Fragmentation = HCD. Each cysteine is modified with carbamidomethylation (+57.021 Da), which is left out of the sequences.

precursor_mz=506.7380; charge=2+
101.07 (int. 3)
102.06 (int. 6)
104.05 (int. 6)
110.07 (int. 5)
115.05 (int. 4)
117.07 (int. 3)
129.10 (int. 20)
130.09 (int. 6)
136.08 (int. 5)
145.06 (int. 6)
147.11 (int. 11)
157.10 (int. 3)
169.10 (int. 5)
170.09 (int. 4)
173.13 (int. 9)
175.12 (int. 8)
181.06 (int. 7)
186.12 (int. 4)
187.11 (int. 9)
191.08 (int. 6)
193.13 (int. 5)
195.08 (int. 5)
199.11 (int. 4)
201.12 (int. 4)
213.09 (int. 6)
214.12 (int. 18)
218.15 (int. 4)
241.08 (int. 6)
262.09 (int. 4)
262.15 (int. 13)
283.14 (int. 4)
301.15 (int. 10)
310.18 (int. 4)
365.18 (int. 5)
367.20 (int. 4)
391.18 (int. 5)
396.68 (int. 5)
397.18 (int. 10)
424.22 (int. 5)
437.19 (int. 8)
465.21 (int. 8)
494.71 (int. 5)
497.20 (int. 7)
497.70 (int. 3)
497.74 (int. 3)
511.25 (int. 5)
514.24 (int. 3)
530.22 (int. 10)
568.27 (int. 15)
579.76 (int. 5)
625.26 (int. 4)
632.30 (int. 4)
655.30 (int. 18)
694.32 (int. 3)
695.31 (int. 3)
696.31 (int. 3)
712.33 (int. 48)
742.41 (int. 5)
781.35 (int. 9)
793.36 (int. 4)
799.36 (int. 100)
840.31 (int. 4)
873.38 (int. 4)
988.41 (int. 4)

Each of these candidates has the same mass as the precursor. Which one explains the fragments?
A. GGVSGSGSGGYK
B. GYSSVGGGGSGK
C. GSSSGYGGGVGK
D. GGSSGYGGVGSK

Option A.

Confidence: confident
Explained peaks:
b2 115.05
internal-SG-CO 117.07
y1-H2O 129.10
y1-NH3 130.09
Y immonium 136.08
internal-SG 145.06
y1 147.11
internal-GV 157.10
internal-VS-H2O 169.10
a3 186.12
internal-VS 187.11
b3 214.12
b4-H2O 283.14
b4 301.15
y2 310.18
y3 367.20
y9-H2O^2 391.18
y4 424.22
y5 511.25
y6 568.27
y7 655.30
y8-H2O 694.32
y8 712.33
y9-H2O 781.35
y9 799.36